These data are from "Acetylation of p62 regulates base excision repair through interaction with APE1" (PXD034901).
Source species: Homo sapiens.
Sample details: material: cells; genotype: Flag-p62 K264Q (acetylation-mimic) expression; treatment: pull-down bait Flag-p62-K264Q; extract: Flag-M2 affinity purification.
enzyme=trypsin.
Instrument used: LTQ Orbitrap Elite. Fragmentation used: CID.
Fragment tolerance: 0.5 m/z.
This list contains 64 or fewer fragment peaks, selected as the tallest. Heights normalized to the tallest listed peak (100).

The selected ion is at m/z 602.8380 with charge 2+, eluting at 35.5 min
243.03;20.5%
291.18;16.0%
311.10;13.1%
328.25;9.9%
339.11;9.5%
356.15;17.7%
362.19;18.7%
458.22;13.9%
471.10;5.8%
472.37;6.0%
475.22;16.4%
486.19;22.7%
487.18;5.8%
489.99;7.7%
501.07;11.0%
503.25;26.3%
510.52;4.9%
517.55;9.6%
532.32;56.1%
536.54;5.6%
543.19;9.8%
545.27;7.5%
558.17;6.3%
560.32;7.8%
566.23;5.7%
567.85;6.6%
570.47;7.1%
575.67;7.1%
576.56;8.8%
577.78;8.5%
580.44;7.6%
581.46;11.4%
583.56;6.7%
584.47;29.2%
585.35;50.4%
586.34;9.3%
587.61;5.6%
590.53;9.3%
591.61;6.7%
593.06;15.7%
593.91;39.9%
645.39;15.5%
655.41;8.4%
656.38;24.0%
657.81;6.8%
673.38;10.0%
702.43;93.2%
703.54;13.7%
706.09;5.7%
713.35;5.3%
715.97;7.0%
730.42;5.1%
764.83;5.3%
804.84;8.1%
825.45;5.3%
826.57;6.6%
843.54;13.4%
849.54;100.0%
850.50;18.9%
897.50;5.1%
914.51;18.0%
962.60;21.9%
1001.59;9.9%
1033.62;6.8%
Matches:
1) (+27.99)-SLFVVVGDRGK: 0.30
Precursor neutral mass: 1203.661 Da
Matched peaks: {"y4-NH3 or b4-NH3": 458.22, "y4 or b4": 475.22, "y5": 532.32, "y10^2": 545.27, "p-H2O^2": 593.91, "b6-H2O": 655.41, "b6": 673.38, "b9": 1001.59}